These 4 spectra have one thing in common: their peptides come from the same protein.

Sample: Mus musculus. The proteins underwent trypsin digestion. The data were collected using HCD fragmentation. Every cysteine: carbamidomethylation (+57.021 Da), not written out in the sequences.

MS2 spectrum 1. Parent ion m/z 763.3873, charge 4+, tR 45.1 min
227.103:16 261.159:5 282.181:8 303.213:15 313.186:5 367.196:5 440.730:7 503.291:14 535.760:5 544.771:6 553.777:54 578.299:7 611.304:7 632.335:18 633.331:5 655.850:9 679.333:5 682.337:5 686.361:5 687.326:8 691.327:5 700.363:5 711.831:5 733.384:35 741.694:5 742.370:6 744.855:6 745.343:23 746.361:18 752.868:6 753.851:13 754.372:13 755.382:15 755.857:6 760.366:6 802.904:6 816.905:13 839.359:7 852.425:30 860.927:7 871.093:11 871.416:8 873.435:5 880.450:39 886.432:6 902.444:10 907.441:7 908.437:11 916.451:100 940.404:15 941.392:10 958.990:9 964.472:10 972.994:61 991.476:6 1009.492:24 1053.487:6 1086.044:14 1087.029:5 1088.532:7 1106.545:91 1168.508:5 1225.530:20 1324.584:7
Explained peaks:
y2 +KR	303.213
y4 +AE	503.291
y5 +E	632.335
y6 +T	733.384
y6^2	367.196
y7 +F	880.450
y7^2	440.730
y8 +E	1009.492
y9 +P	1106.545
y9^2	553.777
b3 +AQI	313.186
b5 +QH	578.299
b12^2	711.831
b13^2 +P	760.366
b14^2 +L	816.905
b15^2 +A	852.425
b16^2 +Q	916.451
b16^3	611.304
b17^2 +L	972.994
b19^2 +PE	1086.044
y8-H2O	991.476
y9-H2O	1088.532
y9-H2O^2	544.771
b16-H2O^2	907.441
b17-NH3^2	964.472
int PE	227.103
int PLA	282.181
Peptide call: AQIQHTNQQCGRPLAQLPEFTEAEKR
How sure: almost certain, 99%
Looks chimeric with: VTVGDITCTGEGTSK (2+, m/z 762.87): y8 839.359, y9 940.404, y10 1053.487, y11 1168.508, y12 1225.530

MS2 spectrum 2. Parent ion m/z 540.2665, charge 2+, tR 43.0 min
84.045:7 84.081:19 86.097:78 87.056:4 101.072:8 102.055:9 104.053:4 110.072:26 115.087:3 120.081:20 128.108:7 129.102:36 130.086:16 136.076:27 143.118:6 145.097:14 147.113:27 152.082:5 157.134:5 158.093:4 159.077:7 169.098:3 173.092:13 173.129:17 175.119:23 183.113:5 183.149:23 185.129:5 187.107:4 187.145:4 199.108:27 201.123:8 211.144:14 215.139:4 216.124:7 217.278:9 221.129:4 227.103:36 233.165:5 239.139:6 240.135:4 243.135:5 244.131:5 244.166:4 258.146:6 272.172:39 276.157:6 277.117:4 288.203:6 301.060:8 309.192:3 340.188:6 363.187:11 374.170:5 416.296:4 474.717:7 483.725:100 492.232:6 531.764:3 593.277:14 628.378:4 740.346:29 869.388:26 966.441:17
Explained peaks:
y1 +K	147.113
y2 +E	276.157
y3 +S	363.187
y4 +E	492.232
y5 +T	593.277
y6 +F	740.346
y7 +E	869.388
y8 +P	966.441
y8^2	483.725
b2 +LP	211.144
b3 +E	340.188
y1-H2O	129.102
y1-NH3	130.086
y2-H2O	258.146
y8-H2O^2	474.717
a2	183.149
int PE-CO	199.108
int PE	227.103
int EF	277.117
int PEF	374.170
imm E-H2O	84.045
imm K-NH3	84.081
imm L/I	86.097
imm E	102.055
imm F	120.081
Peptide call: LPEFTESEK
How sure: almost certain, 99%

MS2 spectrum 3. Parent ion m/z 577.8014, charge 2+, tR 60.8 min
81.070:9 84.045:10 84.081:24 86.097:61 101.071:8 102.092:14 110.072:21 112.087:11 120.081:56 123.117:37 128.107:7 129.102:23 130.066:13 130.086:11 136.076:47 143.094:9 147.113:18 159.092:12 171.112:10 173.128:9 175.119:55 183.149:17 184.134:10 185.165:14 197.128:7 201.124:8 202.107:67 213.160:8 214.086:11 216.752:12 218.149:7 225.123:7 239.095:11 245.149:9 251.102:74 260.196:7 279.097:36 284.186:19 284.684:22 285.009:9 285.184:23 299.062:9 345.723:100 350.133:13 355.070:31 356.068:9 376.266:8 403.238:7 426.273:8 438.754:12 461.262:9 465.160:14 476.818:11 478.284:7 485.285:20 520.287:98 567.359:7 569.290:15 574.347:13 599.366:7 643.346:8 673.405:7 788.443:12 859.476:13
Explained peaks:
y1 +R	175.119
y3 +FR	478.284
y5^2 +VL	345.723
y6^2 +D	403.238
y7^2 +A	438.754
y8^2 +Y	520.287
b2 +DY	279.097
b3 +A	350.133
b4 +D	465.160
y3-NH3	461.262
y4-NH3	574.347
y6-NH3	788.443
y7-NH3	859.476
a2	251.102
prec-NH3^2	569.290
int VL-CO	185.165
int VL	213.160
imm L/I	86.097
imm R-NH3	112.087
imm F	120.081
imm Y	136.076
Peptide call: DYADVLFRR
How sure: almost certain, 99%

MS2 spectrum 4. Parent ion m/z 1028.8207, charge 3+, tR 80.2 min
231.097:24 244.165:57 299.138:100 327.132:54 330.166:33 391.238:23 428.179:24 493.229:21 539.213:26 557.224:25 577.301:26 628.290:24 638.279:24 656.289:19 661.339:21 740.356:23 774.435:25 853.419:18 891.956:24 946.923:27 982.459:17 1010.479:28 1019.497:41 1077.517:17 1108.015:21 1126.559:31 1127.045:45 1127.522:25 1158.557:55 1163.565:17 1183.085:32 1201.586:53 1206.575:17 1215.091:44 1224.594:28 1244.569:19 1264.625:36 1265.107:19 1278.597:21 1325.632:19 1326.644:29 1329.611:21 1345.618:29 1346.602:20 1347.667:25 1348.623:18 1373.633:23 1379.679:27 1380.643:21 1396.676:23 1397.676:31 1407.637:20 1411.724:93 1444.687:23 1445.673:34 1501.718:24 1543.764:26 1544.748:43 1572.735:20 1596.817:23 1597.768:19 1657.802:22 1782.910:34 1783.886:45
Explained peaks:
y2 +PK	244.165
y3 +F	391.238
y5 +GE	577.301
y6 +Y	740.356
y10	1244.569
y11 +E	1373.633
y12 +K	1501.718
y13 +A	1572.735
y15 +PL	1782.910
y15^2	891.956
y19^2	1108.015
y20^2 +T	1158.557
y21^2 +I	1215.091
y22^2 +V	1264.625
y24^2 +TE	1379.679
b2 +YY	327.132
b3 +T	428.179
b4 +E	557.224
b5 +V	656.289
y21-CH4SO^2	1183.085
y21-NH3^2	1206.575
y24-CH4SO^2	1347.667
b4-H2O	539.213
b5-H2O	638.279
a2	299.138
int TEV	330.166
int YTEV	493.229
Peptide call: YYTEVITNNGM(ox)PLAKEDEFLYGEFPK
How sure: almost certain, 99%

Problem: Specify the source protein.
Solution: Lactase/phlorizin hydrolase (Lct, F8VPT3).